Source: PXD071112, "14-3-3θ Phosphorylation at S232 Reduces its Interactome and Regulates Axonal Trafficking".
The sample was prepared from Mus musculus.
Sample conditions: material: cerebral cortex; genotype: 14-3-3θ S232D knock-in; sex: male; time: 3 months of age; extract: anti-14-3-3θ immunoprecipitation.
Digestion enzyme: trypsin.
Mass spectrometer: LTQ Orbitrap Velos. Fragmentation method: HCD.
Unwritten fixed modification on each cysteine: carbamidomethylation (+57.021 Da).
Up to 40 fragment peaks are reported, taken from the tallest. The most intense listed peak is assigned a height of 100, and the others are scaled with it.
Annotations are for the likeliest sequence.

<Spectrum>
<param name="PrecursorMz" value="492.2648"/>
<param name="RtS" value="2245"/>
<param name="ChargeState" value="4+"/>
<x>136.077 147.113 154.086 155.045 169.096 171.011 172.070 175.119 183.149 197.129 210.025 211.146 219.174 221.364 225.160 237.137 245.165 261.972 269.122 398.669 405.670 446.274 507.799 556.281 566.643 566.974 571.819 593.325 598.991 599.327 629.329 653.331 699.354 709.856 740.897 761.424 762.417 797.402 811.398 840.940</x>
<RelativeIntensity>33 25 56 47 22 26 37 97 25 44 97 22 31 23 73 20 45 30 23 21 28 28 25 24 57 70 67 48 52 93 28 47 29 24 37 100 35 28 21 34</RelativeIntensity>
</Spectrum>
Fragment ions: 175.119 is y1 +R, 446.274 is y4 +SAI, 593.325 is y5 +F, 761.424 is y7 +PA, 507.799 is y9²⁺ +PR, 571.819 is y10²⁺ +Q, 629.329 is y11²⁺ +D, 566.643 is y15³⁺, 598.991 is y16³⁺ +P, 172.070 is b2 +GN, 269.122 is b3 +P, 840.940 is y15-NH3²⁺, 155.045 is b2-NH3, 653.331 is int. PGNIRD, 566.974 is y15³⁺ 13C, 599.327 is y16³⁺ 13C
What it could be:
* GNPGNIRDQPRPAFSAIR - very likely
Chemical formula: C84H136N30O25 | Precursor mass error: +0.4 ppm | Cleavages seen: 9 of 17 | From protein: Complement C1q subcomponent subunit A (C1qa, P98086) | Measured neutral mass: 1965.030 Da | Order not shown by the fragments: G1-N2, G4-R7, P10-R11, P12-A13, S15-I17